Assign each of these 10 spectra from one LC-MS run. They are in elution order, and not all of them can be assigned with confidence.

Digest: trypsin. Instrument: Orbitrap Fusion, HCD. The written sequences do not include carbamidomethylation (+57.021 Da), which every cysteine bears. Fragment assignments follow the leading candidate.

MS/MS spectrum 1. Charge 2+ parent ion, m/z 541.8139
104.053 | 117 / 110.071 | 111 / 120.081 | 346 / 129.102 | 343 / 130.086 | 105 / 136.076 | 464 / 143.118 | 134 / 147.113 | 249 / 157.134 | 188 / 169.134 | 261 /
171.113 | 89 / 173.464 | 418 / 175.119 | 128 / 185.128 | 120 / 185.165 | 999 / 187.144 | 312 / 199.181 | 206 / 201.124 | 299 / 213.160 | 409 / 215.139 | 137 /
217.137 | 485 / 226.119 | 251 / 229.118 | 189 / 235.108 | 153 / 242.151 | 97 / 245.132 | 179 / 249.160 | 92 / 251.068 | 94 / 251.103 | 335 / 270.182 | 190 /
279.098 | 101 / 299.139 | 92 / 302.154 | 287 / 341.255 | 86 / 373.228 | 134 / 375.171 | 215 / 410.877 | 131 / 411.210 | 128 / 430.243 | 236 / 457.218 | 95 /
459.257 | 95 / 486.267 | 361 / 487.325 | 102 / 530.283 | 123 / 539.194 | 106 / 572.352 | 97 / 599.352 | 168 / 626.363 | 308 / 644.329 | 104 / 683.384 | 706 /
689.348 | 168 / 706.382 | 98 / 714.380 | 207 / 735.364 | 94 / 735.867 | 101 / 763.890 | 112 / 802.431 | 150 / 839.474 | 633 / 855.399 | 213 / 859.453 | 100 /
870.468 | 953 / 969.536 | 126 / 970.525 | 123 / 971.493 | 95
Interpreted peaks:
147.113  y1 +K
486.267  y4 +PQN
599.352  y5 +L
714.380  y6 +D
870.468  y8 +GV
969.536  y9 +V
213.160  b2 +IV
270.182  b3 +G
129.102  y1-18
130.086  y1-17
185.165  a2
Peptide matches:
#1 IVGVDLPQNK (very high, 98%)
Theoretical neutral mass: 1081.6132 Da

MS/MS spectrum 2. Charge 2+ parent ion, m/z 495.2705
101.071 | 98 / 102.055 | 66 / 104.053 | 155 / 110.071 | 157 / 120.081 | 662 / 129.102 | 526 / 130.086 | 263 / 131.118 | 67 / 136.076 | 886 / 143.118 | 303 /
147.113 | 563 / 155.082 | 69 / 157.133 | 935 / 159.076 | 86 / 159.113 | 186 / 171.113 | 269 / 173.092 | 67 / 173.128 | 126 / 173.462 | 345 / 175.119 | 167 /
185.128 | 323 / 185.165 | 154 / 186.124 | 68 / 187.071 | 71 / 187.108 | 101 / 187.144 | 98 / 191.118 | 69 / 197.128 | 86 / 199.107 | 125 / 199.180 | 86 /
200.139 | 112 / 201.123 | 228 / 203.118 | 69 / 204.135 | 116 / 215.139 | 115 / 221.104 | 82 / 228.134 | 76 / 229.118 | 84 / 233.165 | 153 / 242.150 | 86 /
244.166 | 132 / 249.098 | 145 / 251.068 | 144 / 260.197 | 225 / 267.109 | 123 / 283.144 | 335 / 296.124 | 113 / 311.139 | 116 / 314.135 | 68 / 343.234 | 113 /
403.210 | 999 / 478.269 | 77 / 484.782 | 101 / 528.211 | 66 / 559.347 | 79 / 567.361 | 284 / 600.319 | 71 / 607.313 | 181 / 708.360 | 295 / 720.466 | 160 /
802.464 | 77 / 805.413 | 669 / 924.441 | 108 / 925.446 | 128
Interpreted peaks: -
Peptide matches: unknown

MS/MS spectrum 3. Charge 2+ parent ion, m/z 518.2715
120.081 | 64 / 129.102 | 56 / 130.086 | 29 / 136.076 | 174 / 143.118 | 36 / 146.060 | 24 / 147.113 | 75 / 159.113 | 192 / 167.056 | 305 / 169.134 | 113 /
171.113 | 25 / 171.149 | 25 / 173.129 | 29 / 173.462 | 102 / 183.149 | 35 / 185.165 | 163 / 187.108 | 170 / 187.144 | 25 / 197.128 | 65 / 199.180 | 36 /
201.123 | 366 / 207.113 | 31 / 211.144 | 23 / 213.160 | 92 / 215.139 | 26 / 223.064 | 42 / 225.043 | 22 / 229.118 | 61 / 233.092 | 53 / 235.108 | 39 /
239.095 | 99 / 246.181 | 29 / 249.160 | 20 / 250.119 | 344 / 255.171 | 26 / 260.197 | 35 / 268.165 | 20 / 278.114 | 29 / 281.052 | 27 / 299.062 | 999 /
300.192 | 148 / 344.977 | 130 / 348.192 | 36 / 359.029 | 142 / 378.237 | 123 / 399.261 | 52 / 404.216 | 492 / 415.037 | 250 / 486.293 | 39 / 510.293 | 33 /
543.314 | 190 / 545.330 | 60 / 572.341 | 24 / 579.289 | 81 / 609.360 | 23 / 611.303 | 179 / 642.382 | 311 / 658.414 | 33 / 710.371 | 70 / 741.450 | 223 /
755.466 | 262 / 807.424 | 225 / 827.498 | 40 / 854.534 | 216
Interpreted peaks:
147.113  y1 +K
611.303  y5
710.371  y6 +V
807.424  y7 +P
404.216  y7^2
229.118  b2 +DL
129.102  y1-18
130.086  y1-17
201.123  a2
120.081  immonium F
Peptide matches:
#1 DLPVSTFEK (moderate, 70%)

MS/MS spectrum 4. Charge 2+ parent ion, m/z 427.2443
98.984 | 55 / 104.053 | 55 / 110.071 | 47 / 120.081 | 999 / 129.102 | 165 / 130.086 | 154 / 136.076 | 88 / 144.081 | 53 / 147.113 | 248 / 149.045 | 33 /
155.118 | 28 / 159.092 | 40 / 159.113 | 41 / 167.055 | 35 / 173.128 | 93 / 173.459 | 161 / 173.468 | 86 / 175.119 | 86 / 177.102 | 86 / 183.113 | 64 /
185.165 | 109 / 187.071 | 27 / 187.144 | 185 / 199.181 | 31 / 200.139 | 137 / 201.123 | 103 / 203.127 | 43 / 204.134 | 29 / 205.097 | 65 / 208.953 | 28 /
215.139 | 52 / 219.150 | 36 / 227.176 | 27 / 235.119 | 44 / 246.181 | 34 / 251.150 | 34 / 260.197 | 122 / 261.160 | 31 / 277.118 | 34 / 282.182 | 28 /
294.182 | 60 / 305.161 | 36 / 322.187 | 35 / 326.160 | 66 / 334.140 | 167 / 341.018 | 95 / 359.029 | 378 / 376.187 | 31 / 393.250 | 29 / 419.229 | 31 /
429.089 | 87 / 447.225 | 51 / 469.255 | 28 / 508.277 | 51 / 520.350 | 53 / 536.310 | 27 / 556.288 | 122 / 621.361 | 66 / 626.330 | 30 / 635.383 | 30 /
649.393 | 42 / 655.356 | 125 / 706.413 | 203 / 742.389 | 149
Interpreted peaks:
147.113  y1 +K
260.197  y2 +L
520.350  y4 +FI
649.393  y5 +E
706.413  y6 +G
205.097  b2 +FG
334.140  b3 +E
129.102  y1-18
130.086  y1-17
177.102  a2
447.225  int(GEFI)
120.081  immonium F
Peptide matches:
#1 FGEFILK (very low, 35%)
#2 FGEFLIK (very low, 35%)

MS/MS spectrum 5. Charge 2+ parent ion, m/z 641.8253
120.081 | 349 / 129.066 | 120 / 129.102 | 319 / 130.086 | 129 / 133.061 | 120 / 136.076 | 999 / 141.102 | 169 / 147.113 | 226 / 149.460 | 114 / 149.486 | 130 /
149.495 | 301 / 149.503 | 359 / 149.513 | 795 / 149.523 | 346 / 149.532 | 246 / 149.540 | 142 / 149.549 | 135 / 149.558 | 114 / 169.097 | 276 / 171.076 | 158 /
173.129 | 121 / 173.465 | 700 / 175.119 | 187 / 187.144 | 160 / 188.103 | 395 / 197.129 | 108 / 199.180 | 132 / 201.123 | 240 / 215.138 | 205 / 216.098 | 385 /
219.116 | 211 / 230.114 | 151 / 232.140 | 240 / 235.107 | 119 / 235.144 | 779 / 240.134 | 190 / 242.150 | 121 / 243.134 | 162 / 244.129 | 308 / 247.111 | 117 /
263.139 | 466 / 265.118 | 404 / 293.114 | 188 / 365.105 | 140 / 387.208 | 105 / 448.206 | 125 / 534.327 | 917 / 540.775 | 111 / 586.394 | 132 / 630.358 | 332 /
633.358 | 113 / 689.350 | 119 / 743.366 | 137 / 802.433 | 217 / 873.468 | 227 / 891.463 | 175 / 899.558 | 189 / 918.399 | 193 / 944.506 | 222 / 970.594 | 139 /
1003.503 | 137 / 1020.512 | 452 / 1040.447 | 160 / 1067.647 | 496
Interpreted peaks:
175.119  y1 +R
232.140  y2 +G
630.358  y6
891.463  y8 +NF
1020.512  y9 +E
263.139  b2 +YV
235.144  a2
120.081  immonium F
136.076  immonium Y
Peptide matches:
#1 YVENFGLIDGR (moderate, 65%)

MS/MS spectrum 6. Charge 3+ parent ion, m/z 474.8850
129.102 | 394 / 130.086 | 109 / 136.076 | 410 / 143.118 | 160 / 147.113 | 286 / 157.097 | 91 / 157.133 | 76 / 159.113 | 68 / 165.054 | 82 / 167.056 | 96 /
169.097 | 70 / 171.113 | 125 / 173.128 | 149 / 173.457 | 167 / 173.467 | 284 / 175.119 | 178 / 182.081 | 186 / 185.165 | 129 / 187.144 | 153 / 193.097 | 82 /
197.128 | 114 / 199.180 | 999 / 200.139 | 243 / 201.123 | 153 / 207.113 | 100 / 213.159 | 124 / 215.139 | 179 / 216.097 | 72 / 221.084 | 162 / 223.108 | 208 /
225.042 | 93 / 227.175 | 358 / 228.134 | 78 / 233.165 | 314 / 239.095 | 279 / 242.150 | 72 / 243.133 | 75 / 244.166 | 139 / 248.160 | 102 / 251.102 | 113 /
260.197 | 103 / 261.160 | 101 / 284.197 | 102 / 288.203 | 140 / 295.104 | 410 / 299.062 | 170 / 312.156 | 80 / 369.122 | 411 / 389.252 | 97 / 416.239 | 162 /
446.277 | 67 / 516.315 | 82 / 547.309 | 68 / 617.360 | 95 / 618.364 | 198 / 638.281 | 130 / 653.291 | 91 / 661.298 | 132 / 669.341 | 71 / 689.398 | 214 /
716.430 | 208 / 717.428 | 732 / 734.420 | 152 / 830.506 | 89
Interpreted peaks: -
Peptide matches: unidentified

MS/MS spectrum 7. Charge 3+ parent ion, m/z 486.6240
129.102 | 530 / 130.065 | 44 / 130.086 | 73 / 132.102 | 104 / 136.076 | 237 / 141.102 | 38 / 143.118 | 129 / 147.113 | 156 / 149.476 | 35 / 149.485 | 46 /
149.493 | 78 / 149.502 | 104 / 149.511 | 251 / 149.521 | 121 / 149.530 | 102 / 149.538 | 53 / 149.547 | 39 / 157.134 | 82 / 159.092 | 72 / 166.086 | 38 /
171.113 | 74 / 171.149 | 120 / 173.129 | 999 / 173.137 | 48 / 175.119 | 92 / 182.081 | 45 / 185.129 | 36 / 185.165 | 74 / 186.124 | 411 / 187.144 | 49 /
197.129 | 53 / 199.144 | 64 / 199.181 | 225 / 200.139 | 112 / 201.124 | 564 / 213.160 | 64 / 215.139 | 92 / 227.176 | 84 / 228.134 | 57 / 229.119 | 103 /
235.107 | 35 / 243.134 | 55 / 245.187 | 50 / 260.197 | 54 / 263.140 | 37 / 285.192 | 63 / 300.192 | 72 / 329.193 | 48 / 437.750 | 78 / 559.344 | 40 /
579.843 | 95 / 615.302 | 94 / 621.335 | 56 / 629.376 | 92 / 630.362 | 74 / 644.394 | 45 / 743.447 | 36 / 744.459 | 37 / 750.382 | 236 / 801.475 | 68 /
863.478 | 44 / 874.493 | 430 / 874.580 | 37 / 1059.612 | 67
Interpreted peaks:
147.113  y1 +K
260.197  y2 +I
187.144  y3^2 +L
874.493  y8
437.750  y8^2
1059.612  y10 +GK
579.843  y11^2 +V
629.376  y12^2 +V
201.124  b2 +SL
300.192  b3 +V
129.102  y1-18
130.086  y1-17
173.129  a2
285.192  int(VGK)
615.302  int(PAAMML)
Peptide matches:
#1 SLVVGKPAAMMLIK (high, 90%)
Theoretical neutral mass: 1456.8510 Da

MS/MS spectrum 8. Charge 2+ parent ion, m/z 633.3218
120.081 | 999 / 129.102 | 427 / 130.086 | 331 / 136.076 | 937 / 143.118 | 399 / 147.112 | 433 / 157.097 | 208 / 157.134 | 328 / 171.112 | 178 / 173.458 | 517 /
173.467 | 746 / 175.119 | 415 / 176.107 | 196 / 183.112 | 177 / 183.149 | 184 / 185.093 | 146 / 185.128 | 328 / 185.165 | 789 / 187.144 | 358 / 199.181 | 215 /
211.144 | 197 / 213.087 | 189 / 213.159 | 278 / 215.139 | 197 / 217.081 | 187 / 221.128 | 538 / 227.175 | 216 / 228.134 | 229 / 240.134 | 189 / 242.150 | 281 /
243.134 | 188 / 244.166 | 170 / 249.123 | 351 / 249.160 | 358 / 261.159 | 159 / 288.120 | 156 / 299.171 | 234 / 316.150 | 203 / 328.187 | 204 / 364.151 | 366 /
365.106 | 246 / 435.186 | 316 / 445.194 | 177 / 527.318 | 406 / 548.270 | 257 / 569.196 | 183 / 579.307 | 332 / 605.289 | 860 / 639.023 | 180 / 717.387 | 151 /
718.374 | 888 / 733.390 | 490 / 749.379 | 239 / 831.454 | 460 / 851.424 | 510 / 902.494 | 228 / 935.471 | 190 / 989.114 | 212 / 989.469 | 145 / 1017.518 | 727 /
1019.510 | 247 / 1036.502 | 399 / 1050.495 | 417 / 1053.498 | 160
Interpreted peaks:
175.119  y1 +R
605.289  y5
718.374  y6 +I
831.454  y7 +L
902.494  y8 +A
1017.518  y9 +D
249.123  b2 +FT
364.151  b3 +D
435.186  b4 +A
548.270  b5 +L
221.128  a2
288.120  int(TDA)
316.150  int(SEV)
120.081  immonium F
Peptide matches:
#1 FTDALISEVDR (high, 90%)
Theoretical neutral mass: 1264.6299 Da

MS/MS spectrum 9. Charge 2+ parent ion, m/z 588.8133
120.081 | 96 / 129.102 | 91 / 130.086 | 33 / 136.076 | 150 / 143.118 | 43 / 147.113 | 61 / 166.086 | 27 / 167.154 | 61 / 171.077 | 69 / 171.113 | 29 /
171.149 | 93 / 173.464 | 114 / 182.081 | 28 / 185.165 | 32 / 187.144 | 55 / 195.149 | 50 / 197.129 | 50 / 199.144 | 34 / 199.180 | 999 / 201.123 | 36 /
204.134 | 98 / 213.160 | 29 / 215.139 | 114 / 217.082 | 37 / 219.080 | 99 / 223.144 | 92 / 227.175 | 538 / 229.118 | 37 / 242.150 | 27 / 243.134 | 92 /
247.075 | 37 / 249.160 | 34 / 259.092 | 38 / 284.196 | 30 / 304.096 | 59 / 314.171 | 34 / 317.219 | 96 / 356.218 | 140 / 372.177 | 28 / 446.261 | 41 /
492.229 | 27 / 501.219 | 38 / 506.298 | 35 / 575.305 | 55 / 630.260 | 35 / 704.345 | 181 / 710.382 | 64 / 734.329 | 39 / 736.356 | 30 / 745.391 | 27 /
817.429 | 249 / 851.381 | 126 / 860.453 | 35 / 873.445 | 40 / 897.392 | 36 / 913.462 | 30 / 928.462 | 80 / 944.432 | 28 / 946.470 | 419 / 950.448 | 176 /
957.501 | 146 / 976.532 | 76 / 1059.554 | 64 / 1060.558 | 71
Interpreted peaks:
147.113  y1 +K
492.229  y4 +ETD
736.356  y6 +MI
851.381  y7 +D
950.448  y8 +V
227.175  b2 +LL
129.102  y1-18
130.086  y1-17
199.180  a2
Peptide matches:
#1 LLVDMIETDK (high, 85%)
Theoretical neutral mass: 1175.6108 Da

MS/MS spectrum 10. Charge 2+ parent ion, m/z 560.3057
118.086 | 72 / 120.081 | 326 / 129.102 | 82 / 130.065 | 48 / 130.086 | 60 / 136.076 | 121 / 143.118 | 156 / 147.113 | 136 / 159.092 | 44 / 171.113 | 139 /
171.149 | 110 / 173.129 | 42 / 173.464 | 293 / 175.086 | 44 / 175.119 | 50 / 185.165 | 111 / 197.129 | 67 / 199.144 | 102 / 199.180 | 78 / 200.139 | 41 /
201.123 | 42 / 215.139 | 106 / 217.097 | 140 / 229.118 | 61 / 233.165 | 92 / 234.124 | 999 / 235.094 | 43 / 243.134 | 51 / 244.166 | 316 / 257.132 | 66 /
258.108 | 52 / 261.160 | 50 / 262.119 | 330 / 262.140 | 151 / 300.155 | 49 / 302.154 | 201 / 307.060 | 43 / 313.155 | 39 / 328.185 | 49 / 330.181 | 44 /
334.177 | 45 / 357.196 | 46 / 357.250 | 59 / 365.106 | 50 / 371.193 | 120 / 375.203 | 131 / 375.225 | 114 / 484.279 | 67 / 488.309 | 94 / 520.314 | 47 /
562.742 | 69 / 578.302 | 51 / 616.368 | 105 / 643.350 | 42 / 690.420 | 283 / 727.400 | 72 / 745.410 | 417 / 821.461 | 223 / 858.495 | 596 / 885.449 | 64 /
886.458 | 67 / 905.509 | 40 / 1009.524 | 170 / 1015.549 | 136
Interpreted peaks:
147.113  y1 +K
262.140  y2 +D
375.225  y3 +I
488.309  y4 +I
616.368  y5 +Q
745.410  y6 +E
858.495  y7 +I
262.119  b2 +NF
375.203  b3 +I
129.102  y1-18
130.086  y1-17
727.400  y6-18
357.196  b3-18
234.124  a2
201.123  int(ID-28)
215.139  int(IE-28)
229.118  int(ID)
233.165  int(FI-28)
243.134  int(IE)
258.108  int(EQ)
261.160  int(FI)
371.193  int(IEQ)
484.279  int(IEQI)
120.081  immonium F
Peptide matches:
#1 NFIEQIIDK (very high, 99%)
Theoretical neutral mass: 1118.5972 Da